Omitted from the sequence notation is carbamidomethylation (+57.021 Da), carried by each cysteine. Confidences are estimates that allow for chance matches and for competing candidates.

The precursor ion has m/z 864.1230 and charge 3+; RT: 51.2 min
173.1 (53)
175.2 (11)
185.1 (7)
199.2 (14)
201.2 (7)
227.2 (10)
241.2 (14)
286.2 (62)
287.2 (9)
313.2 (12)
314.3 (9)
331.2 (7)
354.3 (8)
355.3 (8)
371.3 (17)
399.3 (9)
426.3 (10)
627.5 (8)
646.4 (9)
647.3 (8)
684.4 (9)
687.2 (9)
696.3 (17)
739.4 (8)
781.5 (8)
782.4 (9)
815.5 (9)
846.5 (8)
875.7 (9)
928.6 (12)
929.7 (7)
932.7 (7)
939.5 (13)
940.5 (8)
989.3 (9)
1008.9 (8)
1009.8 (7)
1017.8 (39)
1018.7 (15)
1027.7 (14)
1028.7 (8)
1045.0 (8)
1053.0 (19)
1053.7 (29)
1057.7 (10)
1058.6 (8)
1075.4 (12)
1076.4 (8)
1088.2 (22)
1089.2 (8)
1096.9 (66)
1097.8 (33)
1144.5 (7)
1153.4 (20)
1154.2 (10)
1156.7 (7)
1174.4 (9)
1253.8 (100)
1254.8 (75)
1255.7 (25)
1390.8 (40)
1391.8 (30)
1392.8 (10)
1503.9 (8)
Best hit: TALLSAGNNSGTIHPVELMNAQPVR (firm, 99%)
Modifications: none; Chemical formula: C110H184N34O36S; Calculated mass: 2589.3333 Da; Error: +5.3 ppm; Matched intensity: 60%; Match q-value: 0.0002; Protein: Uncharacterized protein (Tb08.26N11.110, Q582A8); Species: Trypanosoma brucei
Annotated peaks: 173.1 [b2], 175.2 [y1], 286.2 [b3], 354.3 [y3-NH3], 371.3 [y3], 399.3 [b4], 627.5 [y11^2], 684.4 [y6], 687.2 [y12-H2O^2], 696.3 [y12^2], 815.5 [y7], 928.6 [y8], 989.3 [y18^2], 1017.8 [y19^2], 1053.0 [y20^2], 1057.7 [y9], 1058.6 [y9 isotope], 1096.9 [y21^2], 1153.4 [y22^2], 1156.7 [y10], 1253.8 [y11], 1254.8 [y11 isotope], 1390.8 [y12], 1391.8 [y12 isotope], 1503.9 [y13]

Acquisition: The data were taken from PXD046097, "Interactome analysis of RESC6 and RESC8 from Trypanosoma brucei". The sample was prepared from Trypanosoma brucei. Conditions of this sample: strain: procyclic form 29-13; material: mitochondrial extract; extract: streptavidin pulldown of biotinylated proteins; genotype: RESC8-TurboID, RESC14 RNAi. The enzyme used for digestion was trypsin. Acquisition details: instrument Orbitrap Fusion Lumos, fragmentation HCD. MS2 resolution: low (0.5 m/z tolerance).